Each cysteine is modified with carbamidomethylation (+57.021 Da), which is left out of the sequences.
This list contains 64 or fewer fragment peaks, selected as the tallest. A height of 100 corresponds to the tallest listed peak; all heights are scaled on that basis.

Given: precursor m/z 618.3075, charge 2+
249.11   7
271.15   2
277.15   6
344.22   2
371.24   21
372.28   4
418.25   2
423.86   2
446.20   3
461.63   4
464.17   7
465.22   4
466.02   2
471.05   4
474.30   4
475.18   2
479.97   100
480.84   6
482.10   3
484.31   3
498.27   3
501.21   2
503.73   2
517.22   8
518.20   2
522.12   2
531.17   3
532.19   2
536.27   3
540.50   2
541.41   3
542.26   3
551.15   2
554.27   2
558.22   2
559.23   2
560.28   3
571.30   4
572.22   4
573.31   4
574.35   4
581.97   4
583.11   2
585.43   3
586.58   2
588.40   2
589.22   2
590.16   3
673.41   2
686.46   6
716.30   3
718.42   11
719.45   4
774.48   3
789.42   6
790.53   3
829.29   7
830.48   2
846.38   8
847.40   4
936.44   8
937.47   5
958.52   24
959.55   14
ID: EFICDSIPVR
Conf.: secure
Modifications: only the fixed ones
Formula: C54H86N14O17S
Matched intensity: 45%
Interpreted peaks: 371.24 -> y3, 484.31 -> y4, 571.30 -> y5, 686.46 -> y6, 846.38 -> y7, 959.55 -> y8, 479.97 -> y8^2+, 277.15 -> b2, 249.11 -> a2

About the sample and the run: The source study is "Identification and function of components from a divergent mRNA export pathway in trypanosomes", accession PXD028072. The sample analysed here came from Trypanosoma cruzi Dm28c. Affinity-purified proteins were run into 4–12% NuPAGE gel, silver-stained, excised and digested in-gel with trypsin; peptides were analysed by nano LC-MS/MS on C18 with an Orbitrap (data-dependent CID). Digestion of the proteins employed trypsin. MS/MS acquired on LTQ Orbitrap XL ETD. Expect fragment mass errors of up to 0.5 m/z.